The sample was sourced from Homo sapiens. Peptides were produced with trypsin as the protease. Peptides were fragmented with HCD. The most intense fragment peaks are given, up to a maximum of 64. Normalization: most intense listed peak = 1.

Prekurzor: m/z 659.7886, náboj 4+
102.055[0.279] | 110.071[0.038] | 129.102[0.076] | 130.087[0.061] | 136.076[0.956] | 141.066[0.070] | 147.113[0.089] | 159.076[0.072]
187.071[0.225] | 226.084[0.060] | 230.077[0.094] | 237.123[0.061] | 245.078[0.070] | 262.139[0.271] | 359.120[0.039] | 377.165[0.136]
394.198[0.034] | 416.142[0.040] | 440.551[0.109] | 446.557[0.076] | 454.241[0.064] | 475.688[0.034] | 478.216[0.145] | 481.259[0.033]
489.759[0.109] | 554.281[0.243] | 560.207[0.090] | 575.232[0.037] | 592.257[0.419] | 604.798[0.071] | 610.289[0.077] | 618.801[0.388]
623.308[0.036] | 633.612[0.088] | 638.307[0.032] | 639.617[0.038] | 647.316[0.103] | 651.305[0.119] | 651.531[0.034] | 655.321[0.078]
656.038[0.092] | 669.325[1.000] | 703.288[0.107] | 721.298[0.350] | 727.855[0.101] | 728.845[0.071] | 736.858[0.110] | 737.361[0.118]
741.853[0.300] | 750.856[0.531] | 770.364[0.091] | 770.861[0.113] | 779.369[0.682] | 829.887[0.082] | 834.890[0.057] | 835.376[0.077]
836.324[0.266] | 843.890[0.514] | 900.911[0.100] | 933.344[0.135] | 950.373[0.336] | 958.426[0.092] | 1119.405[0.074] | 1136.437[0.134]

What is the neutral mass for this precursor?
2635.125 Da, calculated as (m/z − 1.00728) × 4.

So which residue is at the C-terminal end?
K = lysine.

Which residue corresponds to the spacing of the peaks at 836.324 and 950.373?
Between the peaks lies a gap of 114.049, matching asparagine (N), for which the residue mass is 114.043.

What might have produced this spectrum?
* KRELEHNAEETYGENDENTDDK: very strong

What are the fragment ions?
{"imm E": 102.06, "imm H": 110.07, "y1-H2O": 129.10, "y1-NH3": 130.09, "imm Y": 136.08, "y1": 147.11, "int GE-CO": 159.08, "int GE": 187.07, "int ND": 230.08, "int DE": 245.08, "y2": 262.14, "int END": 359.12, "y3": 377.17, "int GEND": 416.14, "b11+++": 446.56, "b7++": 454.24, "y8++": 475.69, "y4": 478.22, "b8++": 489.76, "b9++": 554.28, "y10-NH3++": 560.21, "y5-NH3": 575.23, "y5": 592.26, "b10-NH3++": 610.29, "b10++": 618.80, "b11++": 669.33, "y6-H2O": 703.29, "y6": 721.30, "b12-H2O++": 741.85, "b12++": 750.86, "b13-H2O++": 770.36, "b13-NH3++": 770.86, "b13++": 779.37, "b14-H2O++": 834.89, "b14-NH3++": 835.38, "y7": 836.32, "b14++": 843.89, "b15++": 900.91, "y8-NH3": 933.34, "y8": 950.37, "b16++": 958.43, "y10-NH3": 1119.41, "y10": 1136.44}